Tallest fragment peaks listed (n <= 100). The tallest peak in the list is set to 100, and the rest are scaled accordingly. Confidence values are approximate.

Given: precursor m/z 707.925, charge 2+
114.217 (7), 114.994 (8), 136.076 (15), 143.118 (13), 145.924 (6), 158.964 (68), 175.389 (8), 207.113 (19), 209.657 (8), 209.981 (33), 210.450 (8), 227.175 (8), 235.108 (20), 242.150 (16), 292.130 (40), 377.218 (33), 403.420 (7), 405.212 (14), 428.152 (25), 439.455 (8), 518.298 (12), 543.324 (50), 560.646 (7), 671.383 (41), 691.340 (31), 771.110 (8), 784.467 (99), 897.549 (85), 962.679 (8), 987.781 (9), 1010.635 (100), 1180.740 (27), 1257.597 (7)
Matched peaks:
543.324  y5+
671.383  y6+
784.467  y7+
897.549  y8+
1010.635  y9+
1180.740  y11+
235.108  b2+
292.130  b3+
405.212  b4+
518.298  b5+
207.113  a2+
377.218  a4+
227.175  internal-IL
242.150  internal-LQ
136.076  imm Y
Best candidate: YAGILLLQPTVAR
Confidence: 0.99
Alternative assignments: none
Molecular formula: C66H111N17O17
Bonds covered: 7 of 12
Order not shown by the fragments: Y1-A2, P9-R13

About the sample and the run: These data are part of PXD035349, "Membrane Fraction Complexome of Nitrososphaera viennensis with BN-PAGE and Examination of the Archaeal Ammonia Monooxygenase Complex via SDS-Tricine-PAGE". In terms of species, the sample is from Nitrososphaera viennensis EN76. Experimental condition: strain: EN76; material: membrane fraction; medium: freshwater medium with ammonium chloride and pyruvate; setting: continuous bioreactor culture; extract: n-dodecyl-beta-D-maltoside solubilised membrane proteins, gel bands. The protein sample was treated with trypsin for digestion. The instrument in this experiment was Q Exactive HF. The software merged each recognised isotope cluster into one peak at charge 1.